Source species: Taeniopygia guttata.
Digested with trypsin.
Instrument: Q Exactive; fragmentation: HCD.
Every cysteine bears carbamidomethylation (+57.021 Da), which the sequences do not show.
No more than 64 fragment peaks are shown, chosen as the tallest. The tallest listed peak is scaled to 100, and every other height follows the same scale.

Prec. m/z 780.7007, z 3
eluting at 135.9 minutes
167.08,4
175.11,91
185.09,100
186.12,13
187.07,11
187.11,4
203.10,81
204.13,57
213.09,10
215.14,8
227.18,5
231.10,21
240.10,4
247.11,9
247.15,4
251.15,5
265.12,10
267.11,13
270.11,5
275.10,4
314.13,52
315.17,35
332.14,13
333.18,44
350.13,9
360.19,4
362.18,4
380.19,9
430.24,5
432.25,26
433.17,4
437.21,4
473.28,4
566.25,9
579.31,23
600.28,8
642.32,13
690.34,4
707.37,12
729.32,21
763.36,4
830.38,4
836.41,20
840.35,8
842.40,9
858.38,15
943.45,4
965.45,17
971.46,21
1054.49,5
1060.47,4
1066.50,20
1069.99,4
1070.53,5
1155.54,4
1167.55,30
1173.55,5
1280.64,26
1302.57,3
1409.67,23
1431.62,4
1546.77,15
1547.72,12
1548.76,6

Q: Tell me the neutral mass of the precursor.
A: It is 2339.080 Da, since (m/z − 1.00728) × 3 gives that value.

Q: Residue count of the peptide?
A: Length: 20 residues.

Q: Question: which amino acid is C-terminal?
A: Lysine, i.e. K.

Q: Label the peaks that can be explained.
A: 204.13: y2; 333.18: y3; 432.25: y4; 579.31: y5; 707.37: y6; 836.41: y7; 965.45: y8; 1066.50: y9; 1167.55: y10; 1280.64: y11; 1409.67: y12; 203.10: b2; 332.14: b3; 1060.47: b9; 1173.55: b10; 186.12: y2-H2O; 187.11: y2-NH3; 315.17: y3-H2O; 690.34: y6-NH3; 185.09: b2-H2O; 314.13: b3-H2O; 1155.54: b10-H2O; 175.11: a2; 187.07: internal GE; 213.09: internal TE-H2O; 215.14: internal LT; 231.10: internal TE; 247.15: internal FV; 251.15: internal IH; 267.11: internal HE; 350.13: internal EYG; 362.18: internal EIH-H2O; 380.19: internal EIH; 437.21: internal GEIH

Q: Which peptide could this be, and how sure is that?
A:
1. TTEYGEIHELTTEEQFVEGK, 99%